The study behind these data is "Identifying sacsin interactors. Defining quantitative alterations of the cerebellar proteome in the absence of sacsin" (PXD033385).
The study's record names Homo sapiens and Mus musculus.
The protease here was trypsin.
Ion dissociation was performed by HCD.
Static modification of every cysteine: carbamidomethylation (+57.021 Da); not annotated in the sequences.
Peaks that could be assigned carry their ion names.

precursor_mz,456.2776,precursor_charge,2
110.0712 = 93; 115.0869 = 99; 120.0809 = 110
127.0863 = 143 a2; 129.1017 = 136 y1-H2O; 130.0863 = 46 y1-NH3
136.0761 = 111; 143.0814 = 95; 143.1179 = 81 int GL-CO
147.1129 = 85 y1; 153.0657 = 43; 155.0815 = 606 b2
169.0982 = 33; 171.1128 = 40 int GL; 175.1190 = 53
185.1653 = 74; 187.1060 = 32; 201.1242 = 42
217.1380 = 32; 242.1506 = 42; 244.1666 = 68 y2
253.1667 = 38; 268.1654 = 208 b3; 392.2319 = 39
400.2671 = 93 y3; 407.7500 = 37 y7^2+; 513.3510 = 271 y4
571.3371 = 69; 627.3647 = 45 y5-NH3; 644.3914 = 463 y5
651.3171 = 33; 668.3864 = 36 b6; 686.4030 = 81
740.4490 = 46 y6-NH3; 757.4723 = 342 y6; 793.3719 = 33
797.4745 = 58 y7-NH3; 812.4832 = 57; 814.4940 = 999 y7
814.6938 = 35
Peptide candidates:
  PGLMIRPK [99%]
Mods: none
Molecular formula: C41H74N12O9S
Calculated mass: 910.5422 Da
Precursor error: -1.7 ppm
Backbone bonds with an ion: 7 of 7
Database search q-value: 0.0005
Observed mass: 910.541 Da